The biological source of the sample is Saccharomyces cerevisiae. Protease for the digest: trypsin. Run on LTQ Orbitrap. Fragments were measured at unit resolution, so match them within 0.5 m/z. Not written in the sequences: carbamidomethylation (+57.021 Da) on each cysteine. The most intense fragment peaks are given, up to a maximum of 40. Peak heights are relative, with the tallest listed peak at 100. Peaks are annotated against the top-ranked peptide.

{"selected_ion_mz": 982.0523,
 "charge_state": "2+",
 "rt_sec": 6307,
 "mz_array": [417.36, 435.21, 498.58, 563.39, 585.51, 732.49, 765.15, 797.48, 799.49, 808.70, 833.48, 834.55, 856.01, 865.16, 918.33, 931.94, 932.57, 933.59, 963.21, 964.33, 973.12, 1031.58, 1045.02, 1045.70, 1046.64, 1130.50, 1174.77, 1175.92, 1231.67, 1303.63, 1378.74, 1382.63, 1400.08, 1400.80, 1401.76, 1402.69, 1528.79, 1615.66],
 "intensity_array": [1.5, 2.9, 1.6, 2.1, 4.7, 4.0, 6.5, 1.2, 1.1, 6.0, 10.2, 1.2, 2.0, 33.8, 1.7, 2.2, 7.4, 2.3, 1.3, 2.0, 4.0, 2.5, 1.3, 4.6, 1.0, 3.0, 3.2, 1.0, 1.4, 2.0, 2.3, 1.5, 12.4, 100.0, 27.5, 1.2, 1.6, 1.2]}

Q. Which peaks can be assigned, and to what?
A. 585.51 [y5] | 732.49 [y6] | 833.48 [y7] | 932.57 [y8] | 1045.70 [y9] | 1174.77 [y10] | 1303.63 [y11] | 1400.80 [y12] | 563.39 [b5] | 1031.58 [b9] | 1130.50 [b10] | 1231.67 [b11] | 1378.74 [b12] | 973.12 [precursor-H2O++] | 834.55 [y7 isotope] | 933.59 [y8 isotope] | 1046.64 [y9 isotope] | 1175.92 [y10 isotope] | 1401.76 [y12 isotope]

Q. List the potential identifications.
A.
1. LDISK(+6)PEEIVTFSGFLR(+6) | 0.99

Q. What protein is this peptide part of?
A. NADPH-dependent 1-acyldihydroxyacetone phosphate reductase (AYR1, P40471), residues 63 to 79.